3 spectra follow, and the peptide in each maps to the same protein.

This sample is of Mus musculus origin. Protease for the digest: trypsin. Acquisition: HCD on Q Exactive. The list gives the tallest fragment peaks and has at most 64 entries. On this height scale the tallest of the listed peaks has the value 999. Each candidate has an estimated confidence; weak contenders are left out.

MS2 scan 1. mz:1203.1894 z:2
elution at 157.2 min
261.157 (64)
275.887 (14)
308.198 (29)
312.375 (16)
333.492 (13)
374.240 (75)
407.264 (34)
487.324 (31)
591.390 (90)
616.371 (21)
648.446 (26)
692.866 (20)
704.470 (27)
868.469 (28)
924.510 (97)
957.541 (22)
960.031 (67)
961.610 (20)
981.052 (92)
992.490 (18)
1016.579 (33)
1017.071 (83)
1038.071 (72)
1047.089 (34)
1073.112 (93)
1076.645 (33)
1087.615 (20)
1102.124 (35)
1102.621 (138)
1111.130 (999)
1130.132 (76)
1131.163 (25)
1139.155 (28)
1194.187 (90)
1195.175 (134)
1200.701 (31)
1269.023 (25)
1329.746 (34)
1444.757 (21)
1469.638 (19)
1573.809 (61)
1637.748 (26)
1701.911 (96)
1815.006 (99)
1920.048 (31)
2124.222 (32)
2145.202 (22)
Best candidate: LAPPLVIKEDEIRESVEIINK (confidence 0.99)
Fragment matches: 261.157 (y2) | 308.198 (PPL internal) | 374.240 (y3) | 407.264 (PPLV internal) | 487.324 (y4) | 591.390 (b6) | 616.371 (y5) | 648.446 (PPLVIK internal) | 704.470 (b7) | 957.541 (y16^2) | 960.031 (b17^2) | 961.610 (b9) | 1016.579 (b18^2) | 1073.112 (b19^2) | 1076.645 (b10) | 1087.615 (y9) | 1102.124 (y19-H2O^2) | 1102.621 (y19-NH3^2) | 1111.130 (y19^2) | 1130.132 (b20^2) | 1194.187 (precursor-H2O^2) | 1200.701 (y10) | 1329.746 (y11) | 1444.757 (y12) | 1573.809 (y13) | 1701.911 (y14) | 1815.006 (y15) | 2124.222 (y18) | 2145.202 (b19)

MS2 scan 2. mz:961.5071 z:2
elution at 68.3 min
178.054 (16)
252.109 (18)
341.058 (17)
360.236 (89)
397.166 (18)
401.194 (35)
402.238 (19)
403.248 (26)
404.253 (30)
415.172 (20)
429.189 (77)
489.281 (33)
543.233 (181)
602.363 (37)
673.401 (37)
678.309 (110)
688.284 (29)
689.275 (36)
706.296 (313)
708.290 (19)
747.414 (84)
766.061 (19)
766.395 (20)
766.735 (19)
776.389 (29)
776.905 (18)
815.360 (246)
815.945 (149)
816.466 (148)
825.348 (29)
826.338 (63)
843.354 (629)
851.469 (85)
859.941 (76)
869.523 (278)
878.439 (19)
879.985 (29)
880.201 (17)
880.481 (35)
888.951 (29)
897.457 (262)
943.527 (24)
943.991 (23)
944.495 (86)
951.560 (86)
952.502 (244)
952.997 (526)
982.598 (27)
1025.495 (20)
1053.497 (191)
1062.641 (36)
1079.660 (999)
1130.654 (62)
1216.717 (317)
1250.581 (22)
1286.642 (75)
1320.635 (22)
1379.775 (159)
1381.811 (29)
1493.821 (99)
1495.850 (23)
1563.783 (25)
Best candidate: YGAHNYHPLPVALERGK (confidence 0.99)
Fragment matches: 252.109 (HN internal) | 360.236 (y3) | 401.194 (a4) | 415.172 (HNY internal) | 429.189 (b4) | 489.281 (y4) | 543.233 (b5) | 602.363 (y5) | 673.401 (y6) | 688.284 (b6-H2O) | 689.275 (b6-NH3) | 706.296 (b6) | 747.414 (y13^2) | 815.360 (a7) | 815.945 (y14^2) | 825.348 (b7-H2O) | 826.338 (b7-NH3) | 843.354 (b7) | 851.469 (y15^2) | 859.941 (b15^2) | 869.523 (y8) | 879.985 (y16^2) | 880.481 (y16^2 iso1) | 952.502 (precursor-H2O^2) | 952.997 (precursor-NH3^2) | 982.598 (y9) | 1025.495 (a9) | 1053.497 (b9) | 1062.641 (y10-NH3) | 1079.660 (y10) | 1216.717 (y11) | 1379.775 (y12) | 1493.821 (y13)

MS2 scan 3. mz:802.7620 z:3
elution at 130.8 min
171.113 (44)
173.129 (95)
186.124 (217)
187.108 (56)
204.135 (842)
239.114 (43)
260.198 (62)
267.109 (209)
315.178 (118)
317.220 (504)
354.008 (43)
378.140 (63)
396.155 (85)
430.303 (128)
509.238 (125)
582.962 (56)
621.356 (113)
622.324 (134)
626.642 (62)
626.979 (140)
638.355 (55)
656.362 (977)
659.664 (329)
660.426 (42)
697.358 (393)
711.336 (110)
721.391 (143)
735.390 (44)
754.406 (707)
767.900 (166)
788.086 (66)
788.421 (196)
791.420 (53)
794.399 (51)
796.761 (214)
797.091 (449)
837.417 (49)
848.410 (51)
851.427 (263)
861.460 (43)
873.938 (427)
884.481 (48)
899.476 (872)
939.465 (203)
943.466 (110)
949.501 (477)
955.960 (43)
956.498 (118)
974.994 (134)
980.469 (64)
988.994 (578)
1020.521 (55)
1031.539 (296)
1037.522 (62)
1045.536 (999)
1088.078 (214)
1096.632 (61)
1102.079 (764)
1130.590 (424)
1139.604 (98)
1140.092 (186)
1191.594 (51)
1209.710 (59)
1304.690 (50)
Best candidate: TGRWLAVDHENVRPDMVLLGK (confidence 0.99)
Fragment matches: 171.113 (AV internal) | 186.124 (y2-H2O) | 187.108 (y2-NH3) | 204.135 (y2) | 239.114 (HE-CO internal) | 267.109 (HE internal) | 315.178 (b3) | 317.220 (y3) | 430.303 (y4) | 621.356 (y11^2) | 754.406 (y13^2) | 767.900 (b13^2) | 796.761 (precursor-H2O^3) | 797.091 (precursor-NH3^3) | 861.460 (y15^2) | 873.938 (b15^2) | 899.476 (b8) | 939.465 (b16^2) | 988.994 (b17^2) | 1045.536 (b18^2) | 1102.079 (b19^2) | 1130.590 (b20^2)

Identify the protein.
Ornithine aminotransferase, mitochondrial (Oat, P29758).

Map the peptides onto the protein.
YGAHNYHPLPVALERGK (50-66), TGRWLAVDHENVRPDMVLLGK (272-292), LAPPLVIKEDEIRESVEIINK (414-434).

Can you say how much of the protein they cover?
13% of the protein: 59 of 439 residues.